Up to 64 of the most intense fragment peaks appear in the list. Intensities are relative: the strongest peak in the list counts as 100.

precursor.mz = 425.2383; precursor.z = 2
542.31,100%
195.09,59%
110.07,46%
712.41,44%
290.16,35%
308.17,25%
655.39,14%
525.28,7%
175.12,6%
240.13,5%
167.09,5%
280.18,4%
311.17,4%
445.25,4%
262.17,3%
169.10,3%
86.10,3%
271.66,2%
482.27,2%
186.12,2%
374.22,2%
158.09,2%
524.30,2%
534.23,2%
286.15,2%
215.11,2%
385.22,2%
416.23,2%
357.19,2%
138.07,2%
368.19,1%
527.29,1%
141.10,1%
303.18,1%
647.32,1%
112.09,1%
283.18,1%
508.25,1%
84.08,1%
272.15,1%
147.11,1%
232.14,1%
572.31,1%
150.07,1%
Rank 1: HGIPAAAGR
Confidence in the match: 99%
Modifications: none
Formula: C36H60N14O10
Calculated monoisotopic mass: 848.4617 Da
Mass error: +0.4 ppm
Explained intensity: 94%
Bonds covered: 8 of 8
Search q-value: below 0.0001
Fragment annotation: 86.10 immonium L/I; 110.07 immonium H; 112.09 immonium R-NH3; 141.10 int PA-CO; 158.09 y(1)-NH3; 167.09 a(2); 169.10 int PA; 175.12 y(1); 195.09 b(2); 215.11 y(2)-NH3; 232.14 y(2); 240.13 int PAA; 271.66 y(6) 2+; 280.18 a(3); 286.15 y(3)-NH3; 290.16 b(3)-H2O; 303.18 y(3); 308.17 b(3); 311.17 int PAAA; 357.19 y(4)-NH3; 368.19 int PAAAG; 374.22 y(4); 416.23 precursor-H2O 2+; 445.25 y(5); 525.28 y(6)-NH3; 542.31 y(6); 655.39 y(7); 712.41 y(8)

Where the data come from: The origin of the sample is Toxoplasma gondii ME49. Sample details: strain: ME49; extract: in-gel tryptic digest. Digestion enzyme: trypsin. For these measurements the instrument was Orbitrap Eclipse.